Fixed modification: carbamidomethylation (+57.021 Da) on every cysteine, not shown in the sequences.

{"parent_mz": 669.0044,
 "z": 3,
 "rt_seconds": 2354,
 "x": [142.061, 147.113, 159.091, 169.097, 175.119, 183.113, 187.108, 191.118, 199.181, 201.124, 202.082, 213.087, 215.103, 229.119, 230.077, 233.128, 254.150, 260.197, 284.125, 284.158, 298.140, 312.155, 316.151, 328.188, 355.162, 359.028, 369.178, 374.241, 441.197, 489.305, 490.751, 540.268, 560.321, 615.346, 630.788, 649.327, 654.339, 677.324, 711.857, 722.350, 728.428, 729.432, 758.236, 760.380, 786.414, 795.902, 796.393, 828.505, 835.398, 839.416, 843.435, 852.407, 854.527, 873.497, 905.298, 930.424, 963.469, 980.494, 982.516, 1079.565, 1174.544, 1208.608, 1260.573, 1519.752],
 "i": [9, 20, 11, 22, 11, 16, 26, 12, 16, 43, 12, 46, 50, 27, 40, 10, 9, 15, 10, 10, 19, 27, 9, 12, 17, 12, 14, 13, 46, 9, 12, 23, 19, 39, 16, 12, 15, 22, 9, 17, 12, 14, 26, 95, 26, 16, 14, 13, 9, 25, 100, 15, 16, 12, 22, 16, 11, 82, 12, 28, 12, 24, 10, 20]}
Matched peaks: y1 (147.113), imm(W) (159.091), AP internal (169.097), IS-H2O internal (183.113), a2 (187.108), IS internal (201.124), PD internal (213.087), b2 (215.103), DI internal (229.119), y2 (260.197), APD internal (284.125), DIS-H2O internal (298.140), PDV internal (312.155), DIS internal (316.151), b3 (328.188), y3 (374.241), PDVE internal (441.197), y8++ (490.751), PDVEV internal (540.268), y4 (560.321), y11++ (654.339), PDVEVH internal (677.324), y12++ (711.857), y13++ (760.380), y6 (786.414), y14++ (795.902), y15++ (839.416), y7 (843.435), y8-NH3 (963.469), y8 (980.494), y9 (1079.565), y10 (1208.608), y13 (1519.752)
Top hit: VDISAPDVEVHGPEWNLK (confidence 0.99)
Molecular formula: C90H137N23O29
Calculated monoisotopic mass: 2003.9953 Da
Mass error: -1.9 ppm
Intensity explained: 67%
Backbone bonds with an ion: 15 of 17
Stretches of unproven order: V1-D2, P13-E14

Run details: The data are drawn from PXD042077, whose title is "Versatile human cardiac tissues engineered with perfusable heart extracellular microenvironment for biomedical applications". Species of origin: Sus scrofa domesticus. Sample details: material: decellularized heart extracellular matrix hydrogel. Proteolysis was carried out with trypsin. Acquired on Q Exactive HF with HCD.